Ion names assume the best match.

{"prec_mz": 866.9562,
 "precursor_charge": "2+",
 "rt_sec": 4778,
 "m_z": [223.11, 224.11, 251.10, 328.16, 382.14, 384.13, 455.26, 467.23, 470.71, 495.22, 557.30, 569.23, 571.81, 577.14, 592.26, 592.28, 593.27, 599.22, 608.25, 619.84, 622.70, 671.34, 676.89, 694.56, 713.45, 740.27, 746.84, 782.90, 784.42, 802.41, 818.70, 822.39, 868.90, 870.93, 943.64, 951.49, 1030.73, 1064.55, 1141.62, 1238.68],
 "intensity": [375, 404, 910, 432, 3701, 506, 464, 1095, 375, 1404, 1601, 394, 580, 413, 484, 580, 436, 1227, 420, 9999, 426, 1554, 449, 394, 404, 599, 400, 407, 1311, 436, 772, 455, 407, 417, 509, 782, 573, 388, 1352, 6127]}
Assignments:
y5 557.30
y6 671.34
y7 784.42
y10 1141.62
y11 1238.68
y11++ 619.84
b2 251.10
b3 382.14
b4 495.22
b5 592.28
b7 802.41
a2 223.11
a4 467.23
PPLF internal 455.26
Likeliest peptide: SYMLPPLFLNPGDLR [90%]
PTMs: none
Formula: C81H125N19O21S
Intensity explained: 70%
Bonds covered: 8 of 14
Observed mass: 1731.898 Da
Cleavage: one end was not made by the enzyme
Order not fixed by the main ion series: S1-Y2, P6-L7, P11-R15

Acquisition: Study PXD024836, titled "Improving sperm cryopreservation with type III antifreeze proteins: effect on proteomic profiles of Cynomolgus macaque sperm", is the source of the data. Recorded for this sample: organism: Macaca fascicularis; material: sperm. The sample was digested using trypsin. Measurements were performed with timsTOF Pro as the instrument.